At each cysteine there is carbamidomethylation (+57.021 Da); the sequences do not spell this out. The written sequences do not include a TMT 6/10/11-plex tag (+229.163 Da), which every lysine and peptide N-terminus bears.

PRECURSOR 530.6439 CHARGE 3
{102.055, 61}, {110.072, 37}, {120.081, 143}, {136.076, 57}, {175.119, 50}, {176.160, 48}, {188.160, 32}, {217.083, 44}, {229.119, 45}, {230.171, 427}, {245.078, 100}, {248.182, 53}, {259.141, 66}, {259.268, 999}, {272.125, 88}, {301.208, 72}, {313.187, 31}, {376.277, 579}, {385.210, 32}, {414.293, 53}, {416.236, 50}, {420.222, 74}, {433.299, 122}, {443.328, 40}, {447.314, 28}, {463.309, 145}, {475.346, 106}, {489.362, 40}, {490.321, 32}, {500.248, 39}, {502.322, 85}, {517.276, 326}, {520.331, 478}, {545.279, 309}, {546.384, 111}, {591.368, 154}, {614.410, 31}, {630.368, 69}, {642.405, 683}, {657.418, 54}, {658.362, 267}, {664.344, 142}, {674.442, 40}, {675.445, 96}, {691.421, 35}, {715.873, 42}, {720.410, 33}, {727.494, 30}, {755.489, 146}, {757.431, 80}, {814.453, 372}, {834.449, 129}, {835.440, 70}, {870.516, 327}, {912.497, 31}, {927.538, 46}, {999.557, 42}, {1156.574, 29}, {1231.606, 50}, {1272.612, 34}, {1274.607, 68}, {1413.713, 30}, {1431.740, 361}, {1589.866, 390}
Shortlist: {"AIDLIDEAGSK": 0.75, "AIDLLDEAGSK": 0.25}
Neutral mass: 1588.910 Da
Matched peaks (top candidate):
  102.055 immonium E
  230.171 whole tag
  301.208 b1
  376.277 y1
  414.293 b2
  463.309 y2
  502.322 y3-H2O
  520.331 y3
  591.368 y4
  614.410 a4
  642.405 b4
  720.410 y5
  727.494 a5
  755.489 b5
  835.440 y6
  870.516 b6
  999.557 b7
Likely interfering peptide: EGEIVGIFPSGTR (3+), giving y1 175.119, b2 416.236, y4 420.222, y5 517.276, b3 545.279, b4 658.362, y6 664.344, b5 757.431, b6 814.453, y8 834.449, b7 927.538

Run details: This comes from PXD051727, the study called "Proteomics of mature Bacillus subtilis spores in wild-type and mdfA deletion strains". Organism of origin: Bacillus subtilis PY79. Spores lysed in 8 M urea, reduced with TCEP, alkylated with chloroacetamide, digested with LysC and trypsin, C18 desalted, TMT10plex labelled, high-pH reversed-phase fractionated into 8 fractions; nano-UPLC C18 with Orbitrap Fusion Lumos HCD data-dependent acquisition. Sample details: strain: PY79; material: mature spores; extract: high pH reversed-phase peptide fraction; fraction: 3. The peptides come from proteins digested with trypsin.